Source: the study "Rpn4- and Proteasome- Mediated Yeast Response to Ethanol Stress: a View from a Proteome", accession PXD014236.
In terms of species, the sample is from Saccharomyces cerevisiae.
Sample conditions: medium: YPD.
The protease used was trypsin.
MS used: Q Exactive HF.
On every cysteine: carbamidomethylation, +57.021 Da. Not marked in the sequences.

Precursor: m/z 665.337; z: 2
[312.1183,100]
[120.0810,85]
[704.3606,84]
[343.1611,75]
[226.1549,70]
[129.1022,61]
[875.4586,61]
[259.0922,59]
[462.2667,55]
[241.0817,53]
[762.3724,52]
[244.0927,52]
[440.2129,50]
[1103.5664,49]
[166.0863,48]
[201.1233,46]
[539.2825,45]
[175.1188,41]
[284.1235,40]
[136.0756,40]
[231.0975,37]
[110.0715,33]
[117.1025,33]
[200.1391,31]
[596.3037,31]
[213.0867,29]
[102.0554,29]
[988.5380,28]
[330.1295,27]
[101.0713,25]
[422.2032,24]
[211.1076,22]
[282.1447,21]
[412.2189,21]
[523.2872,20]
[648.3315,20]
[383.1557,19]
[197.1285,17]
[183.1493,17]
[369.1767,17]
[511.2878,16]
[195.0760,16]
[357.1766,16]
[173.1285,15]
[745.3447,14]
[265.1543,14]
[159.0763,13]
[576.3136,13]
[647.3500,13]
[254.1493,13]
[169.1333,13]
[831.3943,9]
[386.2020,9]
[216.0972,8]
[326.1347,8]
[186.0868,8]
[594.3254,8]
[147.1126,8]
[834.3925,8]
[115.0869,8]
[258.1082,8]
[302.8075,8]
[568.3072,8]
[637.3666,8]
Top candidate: EEAAPKPPSSAVF
ID confidence: 0.80
Measured neutral mass: 1328.659 Da
Interpreted peaks:
102.0554 a_1
120.0810 imm F
166.0863 y_1
231.0975 a_2
241.0817 b_2-18
259.0922 b_2
265.1543 y_2
282.1447 int(PPS)
312.1183 b_3-18
330.1295 b_3
343.1611 int(PSSA)
369.1767 int(EAAP)
383.1557 b_4-18
440.2129 int(PPSSA)
539.2825 int(PPSSAV)
594.3254 int(PKPPSS)
704.3606 y_7